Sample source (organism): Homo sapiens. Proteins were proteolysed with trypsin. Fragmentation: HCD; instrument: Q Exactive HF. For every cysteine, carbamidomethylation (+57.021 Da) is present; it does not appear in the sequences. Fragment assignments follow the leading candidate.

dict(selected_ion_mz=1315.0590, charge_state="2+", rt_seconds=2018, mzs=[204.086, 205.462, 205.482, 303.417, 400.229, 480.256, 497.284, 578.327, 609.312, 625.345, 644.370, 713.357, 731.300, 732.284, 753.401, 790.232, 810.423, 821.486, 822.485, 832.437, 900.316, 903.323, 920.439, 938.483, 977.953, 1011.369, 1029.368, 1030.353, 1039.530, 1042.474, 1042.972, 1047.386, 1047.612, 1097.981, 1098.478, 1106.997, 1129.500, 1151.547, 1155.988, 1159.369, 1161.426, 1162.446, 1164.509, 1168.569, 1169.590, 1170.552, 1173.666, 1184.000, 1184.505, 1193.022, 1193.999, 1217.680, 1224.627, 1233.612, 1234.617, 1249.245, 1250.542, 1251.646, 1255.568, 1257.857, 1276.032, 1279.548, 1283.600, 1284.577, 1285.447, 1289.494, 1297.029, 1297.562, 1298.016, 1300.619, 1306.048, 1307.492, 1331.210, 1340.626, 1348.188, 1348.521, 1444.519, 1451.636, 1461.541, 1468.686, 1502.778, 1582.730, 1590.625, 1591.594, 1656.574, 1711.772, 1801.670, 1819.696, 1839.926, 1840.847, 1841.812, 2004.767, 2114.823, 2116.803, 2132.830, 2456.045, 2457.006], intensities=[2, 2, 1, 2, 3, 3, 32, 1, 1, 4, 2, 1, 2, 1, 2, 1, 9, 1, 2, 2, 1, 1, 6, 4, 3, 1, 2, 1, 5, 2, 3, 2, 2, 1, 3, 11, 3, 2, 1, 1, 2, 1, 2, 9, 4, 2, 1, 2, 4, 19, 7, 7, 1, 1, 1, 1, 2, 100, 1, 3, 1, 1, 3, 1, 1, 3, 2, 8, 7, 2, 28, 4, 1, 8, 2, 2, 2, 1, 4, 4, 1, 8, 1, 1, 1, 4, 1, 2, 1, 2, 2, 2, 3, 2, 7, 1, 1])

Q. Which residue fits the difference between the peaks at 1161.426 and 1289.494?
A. A difference of 128.068 is observed; it matches glutamine (Q), residue mass 128.059.

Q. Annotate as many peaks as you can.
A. 400.23 y3 +PQR, 497.28 y4 +P, 625.35 y5 +Q, 753.40 y6 +Q, 810.42 y7 +G, 938.48 y8 +Q, 1039.53 y9 +T, 1168.57 y10 +E, 1283.60 y11 +D, 1340.63 y12 +G, 1468.69 y13 +Q, 1582.73 y14 +N, 1711.77 y15 +E, 920.44 y16++ +K, 977.95 y17++ +D, 1042.47 y18++ +E, 1107.00 y19++ +E, 1164.51 y20++ +N[Deamidated], 1193.02 y21++ +G, 1250.54 y22++ +D, 790.23 b7, 1047.39 b9 +KE, 1161.43 b10 +N, 1289.49 b11 +Q, 1461.54 b13 +GD, 1819.70 b16 +ETQ, 2004.77 b18 +GQ, 2132.83 b19 +Q, 480.26 y4-NH3, 1151.55 y10-NH3, 1451.64 y13-NH3, 1097.98 y19-H2O++, 1098.48 y19-NH3++, 1155.99 y20-NH3++, 1184.00 y21-H2O++, 1184.51 y21-NH3++, 900.32 b8-H2O, 1029.37 b9-H2O, 1030.35 b9-NH3, 1444.52 b13-NH3, 1801.67 b16-H2O, 2114.82 b19-H2O, 1306.05 p-H2O++, 1042.97 y18++ isotope

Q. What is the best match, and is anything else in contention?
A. EDGN[Deamidated]EEDKENQGDETQGQQPPQR (99%)